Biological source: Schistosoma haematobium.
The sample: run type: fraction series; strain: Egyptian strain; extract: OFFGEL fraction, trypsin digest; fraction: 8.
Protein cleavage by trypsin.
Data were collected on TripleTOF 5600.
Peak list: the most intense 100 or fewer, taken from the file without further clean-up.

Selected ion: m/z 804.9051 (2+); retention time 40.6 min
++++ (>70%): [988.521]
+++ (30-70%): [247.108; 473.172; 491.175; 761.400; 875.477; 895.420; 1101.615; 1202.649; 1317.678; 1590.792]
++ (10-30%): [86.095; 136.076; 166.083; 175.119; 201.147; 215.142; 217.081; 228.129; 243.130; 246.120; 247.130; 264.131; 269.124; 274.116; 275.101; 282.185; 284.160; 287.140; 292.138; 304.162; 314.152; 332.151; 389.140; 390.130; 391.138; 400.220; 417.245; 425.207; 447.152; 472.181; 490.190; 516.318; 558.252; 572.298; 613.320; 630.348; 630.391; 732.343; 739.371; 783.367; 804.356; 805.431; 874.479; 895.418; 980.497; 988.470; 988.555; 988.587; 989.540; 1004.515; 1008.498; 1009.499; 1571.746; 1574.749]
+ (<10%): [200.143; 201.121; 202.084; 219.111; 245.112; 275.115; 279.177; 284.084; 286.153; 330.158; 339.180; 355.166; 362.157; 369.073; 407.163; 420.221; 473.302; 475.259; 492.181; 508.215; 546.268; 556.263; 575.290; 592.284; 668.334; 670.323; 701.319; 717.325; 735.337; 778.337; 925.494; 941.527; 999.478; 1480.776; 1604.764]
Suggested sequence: QYDTINLMNVLER
P(correct): 0.99
PTMs: none; Calculated mass: 1607.7977 Da; Precursor error: -1.3 ppm; Explained intensity: 41%; Bond coverage: 12 of 12; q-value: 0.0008; Order not shown by the fragments: none
Interpreted peaks:
86.10,immonium L/I
136.08,immonium Y
175.12,y1
217.08,internal DT
264.13,a2
274.12,b2-18
275.10,b2-17
286.15,y2-18
287.14,y2-17
304.16,y2
389.14,b3-18
390.13,b3-17
400.22,y3-17
407.16,b3
417.25,y3
490.19,b4-18
491.18,b4-17
492.18,b4-17 isotope
516.32,y4
613.32,y5-17
630.35,y5
717.33,b6-18
735.34,b6
761.40,y6
874.48,y7
988.52,y8
1101.62,y9
1202.65,y10
1317.68,y11
1480.78,y12